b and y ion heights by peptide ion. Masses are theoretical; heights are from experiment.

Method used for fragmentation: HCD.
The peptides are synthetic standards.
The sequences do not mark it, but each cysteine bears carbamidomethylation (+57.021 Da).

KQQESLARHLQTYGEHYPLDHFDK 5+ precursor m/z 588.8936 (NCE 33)
147.113 387 y1
221.103 64 y5+++
257.161 97 b2
262.140 451 y2
273.637 129 y4++
360.197 32 b9+++
385.219 97 b3
391.189 97 y9+++
397.891 97 b10+++
409.208 419 y3
436.219 967 y7++
440.577 258 b11+++
471.262 129 b8++
474.260 129 b12+++
514.262 129 b4
517.751 129 y8++
539.791 419 b9++
546.267 515 y4
547.622 161 b14+++
586.280 97 y9++
590.636 193 b15+++
596.333 354 b10++
601.294 64 b5
636.322 290 b16+++
660.363 225 b11++
661.294 290 y5
679.312 161 y11++
710.886 129 b12++
743.027 32 y18+++
760.844 64 y12++
774.378 193 y6
792.418 64 b13++
799.065 32 b20+++
811.368 97 y13++
820.929 193 b14++
871.431 999 y7
885.450 548 b15++
941.516 64 b8
953.980 32 b16++
1034.494 97 y8
1035.511 64 b17++

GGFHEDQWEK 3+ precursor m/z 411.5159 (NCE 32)
115.050 483 b2
147.113 932 y1
231.621 45 y3++
276.155 651 y2
322.127 56 b6++
399.178 202 b4
462.235 707 y3
486.215 999 y7++
528.220 191 b5
559.749 191 y8++
588.259 123 y9++
590.293 135 y4
643.247 314 b6
705.320 191 y5
771.306 135 b7
834.363 561 y6
971.422 123 y7

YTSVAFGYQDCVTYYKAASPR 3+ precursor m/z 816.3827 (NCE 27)
175.119 72 y1
265.118 247 b2
272.172 103 y2
352.150 62 b3
359.204 124 y3
396.722 31 y7++
430.241 82 y4
451.219 31 b4
478.253 31 y8++
501.278 227 y5
522.256 82 b5
629.373 124 y6
658.327 103 y11++
669.324 31 b6
715.840 113 y12++
779.870 227 y13++
792.436 165 y7
861.401 247 y14++
889.912 947 y15++
955.500 103 y8
963.446 814 y16++
998.965 999 y17++
1048.499 144 y18++
1056.547 247 y9
1092.015 350 y19++
1155.616 93 y10
1315.646 113 y11
1430.673 155 y12
1558.732 31 y13

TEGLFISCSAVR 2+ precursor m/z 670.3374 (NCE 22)
175.119 70 y1
231.098 280 b2
274.187 40 y2
288.119 290 b3
345.224 20 y3
401.203 380 b4
432.257 50 y4
470.239 50 y8++
526.781 10 y9++
548.271 240 b5
555.292 120 y10++
592.287 170 y5
619.814 30 y11++
661.356 380 b6
679.319 879 y6
748.388 30 b7
792.403 699 y7
939.472 999 y8
1052.556 70 y9
1066.487 20 b10
1109.577 509 y10
1165.556 20 b11

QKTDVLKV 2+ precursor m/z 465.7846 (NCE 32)
118.086 229 y1
246.181 999 y2
257.161 42 b2
358.208 21 b3
359.265 239 y3
401.755 62 y7++
407.245 291 b7++
458.334 146 y4
473.235 31 b4
572.304 62 b5
573.361 135 y5
674.408 427 y6
685.388 125 b6
802.503 62 y7
813.483 42 b7

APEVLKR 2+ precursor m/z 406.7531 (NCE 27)
169.097 80 b2
175.119 90 y1
298.140 50 b3
303.214 30 y2
322.708 40 y5++
371.235 999 y6++
397.208 20 b4
416.298 100 y3
510.292 10 b5
515.366 160 y4
644.409 310 y5
741.462 70 y6

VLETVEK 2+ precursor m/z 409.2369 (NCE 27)
147.113 60 y1
213.160 270 b2
276.155 150 y2
342.202 10 b3
359.703 30 y6++
375.224 80 y3
443.250 10 b4
476.271 200 y4
605.314 999 y5
718.398 629 y6

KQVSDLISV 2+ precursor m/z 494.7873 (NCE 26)
118.086 290 y1
205.118 999 y2
318.202 30 y3
356.229 40 b3
436.248 100 b8++
558.288 90 b5
671.372 629 b6
784.456 939 b7
871.488 160 b8

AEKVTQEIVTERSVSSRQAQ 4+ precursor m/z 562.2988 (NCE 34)
147.076 70 y1
201.087 70 b2
218.114 20 y2
329.182 50 b3
393.703 30 b7++
428.250 60 b4
502.273 20 y4
509.773 60 y9++
529.298 40 b5
573.299 20 y15+++
574.294 70 y10++
589.305 20 y5
624.818 599 y11++
657.357 60 b6
674.352 999 y12++
676.337 60 y6
677.027 20 b18+++
682.703 30 y18+++
730.894 240 y13++
775.406 10 y7
786.399 170 b7
795.416 130 y14++
859.445 10 y15++
862.438 30 y8
899.483 20 b8
909.969 30 y16++
959.503 20 y17++

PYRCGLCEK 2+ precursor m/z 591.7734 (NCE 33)
147.113 999 y1
261.123 579 b2
276.155 659 y2
417.224 130 b3
436.186 260 y3
454.199 170 b7++
518.721 170 b8++
543.247 90 y8++
549.270 80 y4
606.292 80 y5
747.361 430 b6
907.391 90 b7
1036.434 460 b8
1085.487 170 y8

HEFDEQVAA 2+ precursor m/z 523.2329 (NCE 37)
161.092 390 y2
260.160 10 y3
267.109 350 b2
329.627 70 b5++
393.656 10 b6++
414.177 120 b3
529.204 500 b4
658.247 529 b5
786.305 999 b6
885.374 110 b7

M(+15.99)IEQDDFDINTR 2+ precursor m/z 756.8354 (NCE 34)
175.119 719 y1
261.127 579 b2
276.167 190 y2
383.198 100 y6++
503.294 999 y4
618.321 390 y5
765.389 889 y6
880.416 669 y7
995.443 689 y8
1123.501 909 y9
1252.544 809 y10
1365.628 90 y11